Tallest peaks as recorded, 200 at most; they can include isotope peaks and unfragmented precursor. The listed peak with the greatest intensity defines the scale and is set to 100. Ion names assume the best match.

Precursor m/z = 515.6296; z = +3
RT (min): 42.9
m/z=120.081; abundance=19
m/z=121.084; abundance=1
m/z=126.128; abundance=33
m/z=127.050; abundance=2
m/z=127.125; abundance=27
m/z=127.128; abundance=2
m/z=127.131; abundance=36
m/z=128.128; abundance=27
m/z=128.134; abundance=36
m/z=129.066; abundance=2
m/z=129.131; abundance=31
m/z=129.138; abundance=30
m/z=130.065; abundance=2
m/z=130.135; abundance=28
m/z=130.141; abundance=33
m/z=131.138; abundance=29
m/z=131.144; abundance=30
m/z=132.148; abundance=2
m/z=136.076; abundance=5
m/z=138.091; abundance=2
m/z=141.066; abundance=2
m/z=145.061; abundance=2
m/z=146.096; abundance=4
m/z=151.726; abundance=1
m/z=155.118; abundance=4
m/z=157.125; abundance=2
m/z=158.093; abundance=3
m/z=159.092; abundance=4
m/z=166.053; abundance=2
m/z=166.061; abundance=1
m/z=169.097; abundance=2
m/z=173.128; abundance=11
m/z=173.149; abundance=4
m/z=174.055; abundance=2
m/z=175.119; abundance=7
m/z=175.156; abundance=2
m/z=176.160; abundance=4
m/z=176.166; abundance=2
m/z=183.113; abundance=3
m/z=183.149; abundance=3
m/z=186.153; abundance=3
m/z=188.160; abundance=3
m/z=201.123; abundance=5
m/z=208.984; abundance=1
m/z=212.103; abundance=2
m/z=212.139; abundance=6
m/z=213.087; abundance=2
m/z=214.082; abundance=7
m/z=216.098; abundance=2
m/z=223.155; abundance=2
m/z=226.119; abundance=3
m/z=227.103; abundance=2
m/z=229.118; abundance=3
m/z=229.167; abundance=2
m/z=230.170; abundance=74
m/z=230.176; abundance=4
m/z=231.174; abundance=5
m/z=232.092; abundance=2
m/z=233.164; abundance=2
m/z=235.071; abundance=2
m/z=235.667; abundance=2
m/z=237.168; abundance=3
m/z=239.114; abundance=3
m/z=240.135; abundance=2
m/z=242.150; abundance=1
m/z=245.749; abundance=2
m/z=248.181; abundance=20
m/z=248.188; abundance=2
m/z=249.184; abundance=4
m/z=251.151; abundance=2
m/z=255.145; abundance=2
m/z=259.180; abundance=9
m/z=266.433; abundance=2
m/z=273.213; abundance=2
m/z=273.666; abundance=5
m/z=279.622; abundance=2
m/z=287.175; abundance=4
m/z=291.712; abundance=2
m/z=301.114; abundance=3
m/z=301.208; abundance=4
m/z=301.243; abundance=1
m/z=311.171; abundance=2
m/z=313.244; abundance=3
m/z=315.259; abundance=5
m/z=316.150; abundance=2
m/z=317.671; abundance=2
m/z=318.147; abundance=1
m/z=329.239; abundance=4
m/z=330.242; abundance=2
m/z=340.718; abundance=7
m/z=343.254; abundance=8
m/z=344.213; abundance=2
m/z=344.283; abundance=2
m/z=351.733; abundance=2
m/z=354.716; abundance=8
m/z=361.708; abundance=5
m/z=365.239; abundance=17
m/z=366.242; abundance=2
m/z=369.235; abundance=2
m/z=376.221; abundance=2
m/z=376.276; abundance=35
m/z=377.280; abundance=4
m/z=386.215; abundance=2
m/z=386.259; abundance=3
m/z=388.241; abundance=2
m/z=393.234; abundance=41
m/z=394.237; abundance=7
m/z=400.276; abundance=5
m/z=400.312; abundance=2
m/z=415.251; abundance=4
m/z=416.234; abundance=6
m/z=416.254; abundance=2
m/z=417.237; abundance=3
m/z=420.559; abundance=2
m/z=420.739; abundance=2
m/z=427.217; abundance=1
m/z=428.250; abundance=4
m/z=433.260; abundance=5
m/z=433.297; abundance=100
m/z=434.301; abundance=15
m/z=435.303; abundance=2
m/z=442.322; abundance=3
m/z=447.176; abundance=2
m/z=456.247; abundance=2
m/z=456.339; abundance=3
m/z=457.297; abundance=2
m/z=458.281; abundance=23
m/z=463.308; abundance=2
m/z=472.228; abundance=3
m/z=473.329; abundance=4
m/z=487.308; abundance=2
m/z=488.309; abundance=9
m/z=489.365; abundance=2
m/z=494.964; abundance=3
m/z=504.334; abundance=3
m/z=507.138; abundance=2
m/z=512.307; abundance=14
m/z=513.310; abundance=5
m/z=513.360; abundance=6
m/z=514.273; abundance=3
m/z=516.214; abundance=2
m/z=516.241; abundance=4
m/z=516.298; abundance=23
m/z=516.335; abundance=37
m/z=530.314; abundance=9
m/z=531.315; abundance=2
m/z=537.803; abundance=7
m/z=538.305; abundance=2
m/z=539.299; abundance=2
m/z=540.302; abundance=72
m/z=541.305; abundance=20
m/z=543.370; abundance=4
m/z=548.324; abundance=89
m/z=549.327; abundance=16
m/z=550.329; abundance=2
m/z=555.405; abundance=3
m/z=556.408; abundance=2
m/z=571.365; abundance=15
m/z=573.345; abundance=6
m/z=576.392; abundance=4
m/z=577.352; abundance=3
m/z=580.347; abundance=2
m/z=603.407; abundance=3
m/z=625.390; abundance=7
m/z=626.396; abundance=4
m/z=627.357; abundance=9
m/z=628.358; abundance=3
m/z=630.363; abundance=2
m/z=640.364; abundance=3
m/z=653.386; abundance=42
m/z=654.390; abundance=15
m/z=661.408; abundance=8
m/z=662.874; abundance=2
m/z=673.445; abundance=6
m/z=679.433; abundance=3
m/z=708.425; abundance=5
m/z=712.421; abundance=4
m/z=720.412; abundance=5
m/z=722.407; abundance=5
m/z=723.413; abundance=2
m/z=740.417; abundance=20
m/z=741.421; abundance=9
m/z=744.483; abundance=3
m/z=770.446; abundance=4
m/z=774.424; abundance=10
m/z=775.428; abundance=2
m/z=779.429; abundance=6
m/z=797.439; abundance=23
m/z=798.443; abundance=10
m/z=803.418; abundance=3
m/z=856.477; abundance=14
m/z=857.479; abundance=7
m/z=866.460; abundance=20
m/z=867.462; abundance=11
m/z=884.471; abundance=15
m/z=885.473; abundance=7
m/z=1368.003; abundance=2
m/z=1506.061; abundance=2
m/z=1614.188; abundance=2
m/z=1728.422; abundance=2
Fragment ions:
m/z 376.276: y1 +K[TMT6plex]
m/z 433.297: y2 +G
m/z 548.324: y3 +D
m/z 661.408: y4 +L
m/z 393.234: b1 +[TMT6plex]-Y
m/z 540.302: b2 +F
m/z 653.386: b3 +L
m/z 740.417: b4 +S
m/z 797.439: b5 +G
m/z 884.471: b6 +S
m/z 530.314: y3-18
m/z 722.407: b4-18
m/z 779.429: b5-18
m/z 866.460: b6-18
m/z 365.239: a1
m/z 512.307: a2
m/z 625.390: a3
m/z 712.421: a4
m/z 856.477: a6
m/z 127.050: int(SG-18)
m/z 145.061: int(SG)
m/z 173.128: int(LS-28)
m/z 183.113: int(LS-18)
m/z 201.123: int(LS)
m/z 214.082: int(SGS-18)
m/z 229.118: int(LD)
m/z 232.092: int(SGS)
m/z 316.150: int(SLD)
m/z 120.081: immonium F
m/z 136.076: immonium Y
m/z 230.170: whole tag
m/z 126.128: tag reporter
m/z 127.125: tag reporter
m/z 127.128: tag reporter
m/z 127.131: tag reporter
m/z 128.128: tag reporter
m/z 128.134: tag reporter
m/z 129.131: tag reporter
m/z 129.138: tag reporter
m/z 130.135: tag reporter
m/z 130.141: tag reporter
m/z 131.138: tag reporter
m/z 131.144: tag reporter
m/z 121.084: immonium F isotope
m/z 132.148: tag reporter isotope
m/z 231.174: whole tag isotope
m/z 366.242: a1 isotope
m/z 377.280: y1 isotope
m/z 394.237: b1 isotope
m/z 434.301: y2 isotope
m/z 435.303: y2 2nd isotope
m/z 513.310: a2 isotope
m/z 531.315: y3-18 isotope
m/z 541.305: b2 isotope
m/z 549.327: y3 isotope
m/z 550.329: y3 2nd isotope
m/z 626.396: a3 isotope
m/z 654.390: b3 isotope
m/z 723.413: b4-18 isotope
m/z 741.421: b4 isotope
m/z 798.443: b5 isotope
m/z 857.479: a6 isotope
m/z 867.462: b6-18 isotope
m/z 885.473: b6 isotope
Suggested sequence: [TMT6plex]-YFLSGSLDGK[TMT6plex] (prob. 0.99)
PTMs: a TMT 6/10/11-plex tag on the N-terminus and a TMT 6/10/11-plex tag on K10
Formula: C66[13C]8H115N13[15N]2O20
Calculated monoisotopic mass: 1543.8652 Da
Mass error: +1.2 ppm
Bonds covered: 9 of 9
Protein match: WD repeat-containing protein 44 (Wdr44, Q9R037)
Organism: Rattus norvegicus
Precursor neutral mass: 1543.867 Da

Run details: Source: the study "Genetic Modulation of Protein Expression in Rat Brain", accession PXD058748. Sample organism: Rattus norvegicus. Conditions of this sample: material: whole brain. Digestion of the proteins employed trypsin. The peptide ions were fragmented by HCD; the mass spectrometer was Orbitrap Fusion.